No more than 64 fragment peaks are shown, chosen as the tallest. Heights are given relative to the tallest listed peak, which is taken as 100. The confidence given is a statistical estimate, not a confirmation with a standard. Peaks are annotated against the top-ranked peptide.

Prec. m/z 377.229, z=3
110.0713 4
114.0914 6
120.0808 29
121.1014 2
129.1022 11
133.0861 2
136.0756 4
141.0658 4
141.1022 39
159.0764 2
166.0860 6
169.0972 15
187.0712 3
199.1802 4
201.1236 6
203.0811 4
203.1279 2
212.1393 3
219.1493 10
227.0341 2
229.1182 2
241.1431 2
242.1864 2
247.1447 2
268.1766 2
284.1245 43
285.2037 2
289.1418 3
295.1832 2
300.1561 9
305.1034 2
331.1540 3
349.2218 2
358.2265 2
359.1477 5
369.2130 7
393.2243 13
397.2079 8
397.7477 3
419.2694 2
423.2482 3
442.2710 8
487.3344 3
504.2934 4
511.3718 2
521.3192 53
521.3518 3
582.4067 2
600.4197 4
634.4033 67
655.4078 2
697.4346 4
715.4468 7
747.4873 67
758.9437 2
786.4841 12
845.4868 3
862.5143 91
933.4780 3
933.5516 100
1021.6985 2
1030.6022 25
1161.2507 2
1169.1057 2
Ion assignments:
| m/z | ion |
|---|---|
| 166.0860 | y1 +F |
| 393.2243 | y3 +RA |
| 521.3192 | y4 +K |
| 634.4033 | y5 +L |
| 747.4873 | y6 +L |
| 862.5143 | y7 +D |
| 933.5516 | y8 +A |
| 1030.6022 | y9 +P |
| 504.2934 | y4-NH3 |
| 845.4868 | y7-NH3 |
| 423.2482 | y7-NH3++ |
| 141.1022 | int. PA-CO |
| 159.0764 | int. AD-CO |
| 169.0972 | int. PA |
| 187.0712 | int. AD |
| 201.1236 | int. DL-CO |
| 229.1182 | int. DL |
| 242.1864 | int. LK |
| 284.1245 | int. PAD |
| 285.2037 | int. KR |
| 300.1561 | int. ADL |
| 397.2079 | int. PADL |
| 511.3718 | int. LLKR |
| 120.0808 | immonium F |
Proposed peptide: VPADLLKRAF 99%
Modified residues: none
Chemical formula: C53H88N14O13
Monoisotopic mass: 1128.6655 Da
Bond coverage: 8 of 9
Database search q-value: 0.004
Protein's organism: Homo sapiens
Neutral mass: 1128.665 Da

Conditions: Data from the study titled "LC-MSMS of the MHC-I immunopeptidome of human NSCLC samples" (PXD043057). Species sampled: Homo sapiens. Recorded for this sample: material: lung tumor tissue; clinical group: non-small cell lung carcinoma; extract: MHC class I immunoprecipitation (W6/32), eluted peptides. Undigested sample; no protease applied. For these measurements the instrument was orbitrap.